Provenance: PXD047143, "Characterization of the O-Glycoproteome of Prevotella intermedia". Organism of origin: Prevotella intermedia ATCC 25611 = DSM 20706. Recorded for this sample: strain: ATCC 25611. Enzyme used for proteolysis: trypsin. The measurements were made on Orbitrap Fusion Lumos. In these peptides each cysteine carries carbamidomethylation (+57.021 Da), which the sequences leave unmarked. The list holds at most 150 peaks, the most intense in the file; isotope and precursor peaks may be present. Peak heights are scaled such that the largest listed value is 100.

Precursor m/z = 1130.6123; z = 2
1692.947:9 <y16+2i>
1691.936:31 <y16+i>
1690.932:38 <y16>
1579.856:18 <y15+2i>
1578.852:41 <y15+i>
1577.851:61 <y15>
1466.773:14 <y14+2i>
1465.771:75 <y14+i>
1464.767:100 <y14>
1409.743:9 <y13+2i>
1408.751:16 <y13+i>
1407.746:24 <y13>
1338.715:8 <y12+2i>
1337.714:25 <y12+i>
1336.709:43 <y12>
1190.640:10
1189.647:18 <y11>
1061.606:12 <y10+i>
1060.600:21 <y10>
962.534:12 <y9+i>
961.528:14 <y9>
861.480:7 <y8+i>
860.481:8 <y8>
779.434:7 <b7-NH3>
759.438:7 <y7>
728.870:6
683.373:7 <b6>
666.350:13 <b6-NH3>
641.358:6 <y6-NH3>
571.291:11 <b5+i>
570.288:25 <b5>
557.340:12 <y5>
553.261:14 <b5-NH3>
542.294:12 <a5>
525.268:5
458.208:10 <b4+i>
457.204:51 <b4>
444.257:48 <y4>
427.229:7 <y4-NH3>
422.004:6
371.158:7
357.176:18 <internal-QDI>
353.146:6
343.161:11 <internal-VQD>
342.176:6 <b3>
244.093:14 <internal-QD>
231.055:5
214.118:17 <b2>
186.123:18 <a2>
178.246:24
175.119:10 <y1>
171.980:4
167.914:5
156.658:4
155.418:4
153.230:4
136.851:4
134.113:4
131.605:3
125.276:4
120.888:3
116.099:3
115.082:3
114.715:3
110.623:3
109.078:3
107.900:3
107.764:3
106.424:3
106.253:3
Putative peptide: NVQDIILGAFEVTTTTLPTAR, probability 99%
Mods: none
Molecular formula: C100H166N26O33
Calculated monoisotopic mass: 2259.2111 Da
Intensity explained: 87%